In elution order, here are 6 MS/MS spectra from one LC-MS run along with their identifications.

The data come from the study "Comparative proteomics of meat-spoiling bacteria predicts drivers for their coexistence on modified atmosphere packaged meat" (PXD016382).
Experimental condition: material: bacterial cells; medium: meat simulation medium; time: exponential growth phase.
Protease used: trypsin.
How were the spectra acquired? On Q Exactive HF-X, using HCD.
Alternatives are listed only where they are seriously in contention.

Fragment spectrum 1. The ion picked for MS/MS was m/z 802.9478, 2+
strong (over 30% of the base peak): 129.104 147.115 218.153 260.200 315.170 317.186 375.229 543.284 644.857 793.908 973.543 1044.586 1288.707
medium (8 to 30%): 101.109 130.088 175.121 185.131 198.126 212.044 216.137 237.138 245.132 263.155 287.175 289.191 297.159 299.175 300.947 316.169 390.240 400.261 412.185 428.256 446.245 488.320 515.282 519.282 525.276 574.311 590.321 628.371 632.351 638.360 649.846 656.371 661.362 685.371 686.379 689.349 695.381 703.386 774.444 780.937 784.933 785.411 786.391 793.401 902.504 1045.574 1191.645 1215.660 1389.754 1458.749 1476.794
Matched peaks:
147.115	y1
218.153	y2
289.191	y3
390.240	y4
519.282	y5
590.321	y6
661.362	y7
774.444	y8
902.504	y9
973.543	y10
1044.586	y11
1191.645	y12
1288.707	y13
644.857	y13(2+)
1389.754	y14
695.381	y14(2+)
1476.794	y15
216.137	b2
317.186	b3
632.351	b6
703.386	b7
1215.660	b12
129.104	y1-18
130.088	y1-17
686.379	y14-18(2+)
198.126	b2-18
299.175	b3-18
685.371	b7-18
649.846	b13-18(2+)
101.109	a1
185.131	internal-LA
245.132	internal-PF
316.169	internal-PFA
Best candidate: KSTPFAAQLAAETAAK, probability 0.99
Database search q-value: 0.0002

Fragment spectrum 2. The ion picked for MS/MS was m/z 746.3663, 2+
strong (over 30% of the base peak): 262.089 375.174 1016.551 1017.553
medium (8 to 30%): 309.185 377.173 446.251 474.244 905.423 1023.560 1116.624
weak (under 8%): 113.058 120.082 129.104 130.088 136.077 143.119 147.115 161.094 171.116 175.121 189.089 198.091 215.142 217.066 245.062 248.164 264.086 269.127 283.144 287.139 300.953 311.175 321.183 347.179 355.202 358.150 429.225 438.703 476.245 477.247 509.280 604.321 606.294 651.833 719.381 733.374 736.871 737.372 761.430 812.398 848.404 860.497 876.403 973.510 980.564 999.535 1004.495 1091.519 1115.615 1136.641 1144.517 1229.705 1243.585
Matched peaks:
175.121	y1
733.374	y7
848.404	y8
905.423	y9
1004.495	y10
1091.519	y11
171.116	b2
143.119	a2
120.082	immonium F
Best candidate: GLETSVGDEGGFAPR, probability 0.90
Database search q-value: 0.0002

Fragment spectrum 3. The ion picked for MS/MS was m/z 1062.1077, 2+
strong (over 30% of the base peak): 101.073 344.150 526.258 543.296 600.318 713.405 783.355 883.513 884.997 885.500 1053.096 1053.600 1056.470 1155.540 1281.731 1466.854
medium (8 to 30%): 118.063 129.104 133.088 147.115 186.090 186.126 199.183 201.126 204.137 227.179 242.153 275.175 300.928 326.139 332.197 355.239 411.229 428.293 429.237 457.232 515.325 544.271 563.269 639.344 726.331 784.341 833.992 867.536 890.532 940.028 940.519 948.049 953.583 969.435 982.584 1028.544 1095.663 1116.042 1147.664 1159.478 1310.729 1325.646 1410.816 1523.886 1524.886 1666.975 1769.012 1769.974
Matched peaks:
147.115	y1
204.137	y2
275.175	y3
332.197	y4
543.296	y6
600.318	y7
713.405	y8
883.513	y10
982.584	y11
1095.663	y12
1281.731	y14
1466.854	y16
1666.975	y18
833.992	y18(2+)
890.532	y19(2+)
948.049	y20(2+)
344.150	b3
457.232	b4
544.271	b5
1028.544	b10
1410.816	b14
1523.886	b15
129.104	y1-18
186.126	y2-18
326.139	b3-18
526.258	b5-18
639.344	b6-18
201.126	a2
1053.096	parent-18(2+)
1053.600	parent-17(2+)
186.090	internal-GAG
199.183	internal-LL-28
227.179	internal-LL
1524.886	b15 13C
Best candidate: EVDISIGKGEIVGLLGPNGAGK, probability 0.99
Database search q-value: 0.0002

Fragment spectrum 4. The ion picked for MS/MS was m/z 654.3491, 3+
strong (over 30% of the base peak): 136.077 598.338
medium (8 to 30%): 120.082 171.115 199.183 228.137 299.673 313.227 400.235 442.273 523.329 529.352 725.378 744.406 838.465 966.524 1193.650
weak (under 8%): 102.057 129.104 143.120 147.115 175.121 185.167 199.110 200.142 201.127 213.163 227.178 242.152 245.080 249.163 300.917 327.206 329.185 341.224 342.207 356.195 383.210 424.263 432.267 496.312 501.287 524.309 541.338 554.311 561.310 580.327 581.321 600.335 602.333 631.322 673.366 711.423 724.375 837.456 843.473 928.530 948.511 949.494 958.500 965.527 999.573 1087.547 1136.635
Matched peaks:
175.121	y1
400.235	y3
501.287	y4
598.338	y5
299.673	y5(2+)
711.423	y6
213.163	b2
342.207	b3
602.333	b5
673.366	b6
744.406	b7
843.473	b8
958.500	b9
1087.547	b10
383.210	y3-17
580.327	y5-18
185.167	a2
143.120	internal-AV-28
171.115	internal-AV
199.110	internal-PT
242.152	internal-AAV
245.080	internal-DE
102.057	immonium E
136.077	immonium Y
Best candidate: VLELM(+15.99)AAVDEYIPTPQR, probability 0.99
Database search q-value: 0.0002

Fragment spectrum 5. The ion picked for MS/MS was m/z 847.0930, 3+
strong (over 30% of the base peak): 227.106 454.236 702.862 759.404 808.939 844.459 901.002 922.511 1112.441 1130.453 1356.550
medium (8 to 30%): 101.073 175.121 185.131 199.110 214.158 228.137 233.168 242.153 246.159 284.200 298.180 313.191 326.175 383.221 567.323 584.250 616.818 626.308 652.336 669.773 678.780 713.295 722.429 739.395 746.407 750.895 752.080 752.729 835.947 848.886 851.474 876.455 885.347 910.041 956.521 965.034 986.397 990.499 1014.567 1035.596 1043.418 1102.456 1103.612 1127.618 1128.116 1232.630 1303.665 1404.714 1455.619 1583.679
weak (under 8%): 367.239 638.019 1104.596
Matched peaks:
175.121	y1
722.429	y6
851.474	y7
922.511	y8
1035.596	y9
652.336	b6
101.073	immonium Q
Best candidate: MVHNGIEYGDM(+15.99)QLIAESYALLR, probability 0.85 / another sequence or form, probability 0.15
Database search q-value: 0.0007

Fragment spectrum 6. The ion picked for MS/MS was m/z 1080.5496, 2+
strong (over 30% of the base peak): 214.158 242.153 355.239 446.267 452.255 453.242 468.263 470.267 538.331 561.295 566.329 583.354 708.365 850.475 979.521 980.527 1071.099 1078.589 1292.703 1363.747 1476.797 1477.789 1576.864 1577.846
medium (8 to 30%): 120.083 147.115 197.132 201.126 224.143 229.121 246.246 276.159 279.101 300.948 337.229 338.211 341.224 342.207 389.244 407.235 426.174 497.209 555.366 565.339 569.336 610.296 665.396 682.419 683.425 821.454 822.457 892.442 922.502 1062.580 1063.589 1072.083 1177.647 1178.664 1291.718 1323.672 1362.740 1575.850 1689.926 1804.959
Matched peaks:
147.115	y1
468.263	y4
892.442	y8
1323.672	y12
279.101	b2
426.174	b3
497.209	b4
610.296	b5
120.083	immonium F
Best candidate: DYFALQVFNGLFGGYPHSK, probability 0.90
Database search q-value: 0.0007